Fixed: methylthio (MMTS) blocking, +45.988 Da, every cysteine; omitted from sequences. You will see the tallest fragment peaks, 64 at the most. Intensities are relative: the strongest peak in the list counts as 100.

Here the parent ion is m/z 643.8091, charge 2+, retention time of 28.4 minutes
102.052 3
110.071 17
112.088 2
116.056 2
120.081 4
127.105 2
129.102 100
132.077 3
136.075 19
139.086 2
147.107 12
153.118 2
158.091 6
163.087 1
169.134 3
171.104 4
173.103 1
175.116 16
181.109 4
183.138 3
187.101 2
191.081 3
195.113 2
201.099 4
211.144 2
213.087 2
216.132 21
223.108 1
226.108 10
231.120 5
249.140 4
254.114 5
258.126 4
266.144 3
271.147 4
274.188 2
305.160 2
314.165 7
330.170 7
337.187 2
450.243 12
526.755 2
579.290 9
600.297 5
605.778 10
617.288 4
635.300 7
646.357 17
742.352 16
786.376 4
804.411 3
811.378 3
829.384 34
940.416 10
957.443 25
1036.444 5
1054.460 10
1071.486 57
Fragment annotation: [(175.116, "y1 +R"), (450.243, "y3 +QF"), (579.290, "y4 +E"), (742.352, "y5 +Y"), (829.384, "y6 +S"), (957.443, "y7 +Q"), (1071.486, "y8 +N"), (600.297, "y9^2 +K"), (216.132, "b2 +SK"), (158.091, "y1-NH3"), (305.160, "y2-NH3"), (811.378, "y6-H2O"), (940.416, "y7-NH3"), (1054.460, "y8-NH3"), (635.300, "parent-NH3^2"), (112.088, "immonium R-NH3"), (120.081, "immonium F"), (136.075, "immonium Y")]
Peptide: SKNQSYEQFR
Certainty: 99%
Chemical formula: C55H83N17O19; Intensity explained: 49%; Bond coverage: 8 of 9; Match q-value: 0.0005; Precursor neutral mass: 1285.604 Da

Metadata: Source species: Campylobacter jejuni subsp. jejuni 81116. For digestion, trypsin was used. Measurements were performed with Q Exactive as the instrument.